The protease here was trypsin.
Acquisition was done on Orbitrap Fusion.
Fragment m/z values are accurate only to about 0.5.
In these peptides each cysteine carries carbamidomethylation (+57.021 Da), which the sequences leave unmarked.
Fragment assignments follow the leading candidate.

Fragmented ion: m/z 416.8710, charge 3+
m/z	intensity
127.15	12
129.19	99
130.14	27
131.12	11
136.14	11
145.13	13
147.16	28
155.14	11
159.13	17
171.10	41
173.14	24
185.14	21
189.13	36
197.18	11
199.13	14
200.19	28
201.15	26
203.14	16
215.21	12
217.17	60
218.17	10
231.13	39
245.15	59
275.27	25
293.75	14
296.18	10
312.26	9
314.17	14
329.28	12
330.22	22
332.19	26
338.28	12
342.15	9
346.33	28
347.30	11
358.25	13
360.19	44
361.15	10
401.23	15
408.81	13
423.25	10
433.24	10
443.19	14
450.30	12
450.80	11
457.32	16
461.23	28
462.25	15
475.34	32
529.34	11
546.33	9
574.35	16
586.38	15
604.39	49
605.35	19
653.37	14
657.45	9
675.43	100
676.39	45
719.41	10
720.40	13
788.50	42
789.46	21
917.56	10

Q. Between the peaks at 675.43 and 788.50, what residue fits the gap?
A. gap=113.07; residue=leucine or isoleucine (L/I); residue mass=113.08

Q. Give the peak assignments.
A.
mz,ion
147.16,y1 +K
275.27,y2 +K
346.33,y3 +A
475.34,y4 +E
604.39,y5 +E
675.43,y6 +A
338.28,y6^2+
788.50,y7 +I
917.56,y8 +E
217.17,b2 +TD
332.19,b3 +D
461.23,b4 +E
231.13,b4^2+
129.19,y1-H2O
457.32,y4-H2O
199.13,b2-H2O
189.13,a2
433.24,a4
314.17,b3-H2O or b6-H2O^2+
329.28,y3-NH3 or y6-H2O^2+
443.19,b4-H2O or b8-H2O^2+
574.35,b5 or y10^2+
605.35,y5 13C
676.39,y6 13C
789.46,y7 13C

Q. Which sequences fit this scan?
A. TDDEIAEEAKK
Confidence: 0.99

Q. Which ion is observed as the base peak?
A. The ion observed at m/z 675.43 is y6. It represents the last 6 residues (AEEAKK), charge 1+.

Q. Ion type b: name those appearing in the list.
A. b2, b3 and b4.

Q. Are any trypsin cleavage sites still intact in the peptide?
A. Cleavage was missed after K10, for a total of 1.